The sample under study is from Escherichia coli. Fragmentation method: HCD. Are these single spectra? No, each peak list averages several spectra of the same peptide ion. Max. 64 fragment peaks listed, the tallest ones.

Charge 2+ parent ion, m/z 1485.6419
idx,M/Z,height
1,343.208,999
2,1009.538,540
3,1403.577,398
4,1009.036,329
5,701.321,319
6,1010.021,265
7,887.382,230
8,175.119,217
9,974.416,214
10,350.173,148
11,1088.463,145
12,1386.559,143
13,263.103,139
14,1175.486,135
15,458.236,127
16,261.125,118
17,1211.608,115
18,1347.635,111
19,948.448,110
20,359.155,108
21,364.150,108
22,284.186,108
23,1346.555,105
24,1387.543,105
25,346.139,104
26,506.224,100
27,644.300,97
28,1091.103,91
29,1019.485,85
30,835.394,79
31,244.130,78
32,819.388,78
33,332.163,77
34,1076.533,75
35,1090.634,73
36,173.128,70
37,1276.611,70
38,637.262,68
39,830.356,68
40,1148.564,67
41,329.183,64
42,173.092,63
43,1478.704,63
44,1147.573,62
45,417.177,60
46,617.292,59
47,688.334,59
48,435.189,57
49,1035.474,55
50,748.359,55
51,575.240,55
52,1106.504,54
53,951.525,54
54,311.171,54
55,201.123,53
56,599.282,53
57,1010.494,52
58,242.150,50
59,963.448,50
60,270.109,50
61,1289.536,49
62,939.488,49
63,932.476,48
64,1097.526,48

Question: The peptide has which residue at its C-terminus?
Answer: The residue is arginine (R).

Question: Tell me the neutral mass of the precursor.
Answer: 2969.269 Da, the result of (m/z minus 1.00728) times 2.

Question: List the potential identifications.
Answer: SPEAHEALAEAM(+15.99)NSIGGNSNSGEGGEDPAR
How sure: confident

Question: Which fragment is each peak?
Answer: internal SI-CO = 173.128 | y1 = 175.119 | internal SI = 201.123 | y3 = 343.208 | internal SNSG = 346.139 | y4 = 458.236 | y6 = 644.300 | y7 = 701.321 | y8 = 830.356 | b8 = 835.394 | y9 = 887.382 | y10 = 974.416 | b10 = 1035.474 | y11 = 1088.463 | b11 = 1106.504 | y12 = 1175.486 | y13 = 1289.536 | y14 = 1346.555 | y15-NH3 = 1386.559 | y15-NH3 13C = 1387.543 | y15 = 1403.577

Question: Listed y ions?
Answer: y1, y3, y4, y6, y7, y8, y9, y10, y11, y12, y13, y14 and y15.

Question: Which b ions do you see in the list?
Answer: b8, b10 and b11.